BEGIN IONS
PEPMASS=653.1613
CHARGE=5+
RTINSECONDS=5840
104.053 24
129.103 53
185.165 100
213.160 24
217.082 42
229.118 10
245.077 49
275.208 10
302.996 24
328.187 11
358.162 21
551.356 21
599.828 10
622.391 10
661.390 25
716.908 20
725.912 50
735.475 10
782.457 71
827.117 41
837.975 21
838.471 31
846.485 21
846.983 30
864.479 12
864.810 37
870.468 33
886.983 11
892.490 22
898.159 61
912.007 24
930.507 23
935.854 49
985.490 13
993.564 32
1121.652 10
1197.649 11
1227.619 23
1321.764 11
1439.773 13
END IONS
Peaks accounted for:
* 275.21 = y2 +KK
* 551.36 = y4 +YL
* 622.39 = y5 +A
* 735.48 = y6 +L
* 993.56 = y8 +EE
* 1121.65 = y9 +K
* 1321.76 = y11 +SL
* 661.39 = y11++
* 725.91 = y12++ +E
* 782.46 = y13++ +I
* 846.49 = y14++ +Q
* 912.01 = y15++ +M
* 864.48 = y22+++
* 898.16 = y23+++ +T
* 935.85 = y24+++ +L
* 213.16 = b2 +VL
* 328.19 = b3 +D
* 1197.65 = b11
* 1439.77 = b13 +LE
* 129.10 = y1-H2O
* 716.91 = y12-H2O++
* 837.98 = y14-NH3++
* 185.17 = a2
* 217.08 = int ES
* 229.12 = int LD
* 245.08 = int DE
* 358.16 = int LDE
* 104.05 = Imm-M
* 838.47 = y14-NH3++ iso1
* 846.98 = y14++ iso1
Hits:
- VLDELTLARADLEMQIESLKEELAYLKK | 99%
Theoretical neutral mass: 3260.7578 Da; Error: +3.8 ppm; Bonds covered: 17 of 27; From protein: Keratin, type I cytoskeletal 14 (KRT14, P02533); Residues: 224-251; Order not shown by the fragments: V1-L2, L7-D11, L12-E13, S18-L19, Y25-L26

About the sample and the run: The specimen is from Homo sapiens. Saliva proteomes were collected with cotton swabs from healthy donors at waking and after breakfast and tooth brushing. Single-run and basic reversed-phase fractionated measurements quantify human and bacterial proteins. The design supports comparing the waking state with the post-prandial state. Recorded for this sample: material: saliva; clinical group: healthy. Enzyme: trypsin. Peptides were fragmented with HCD.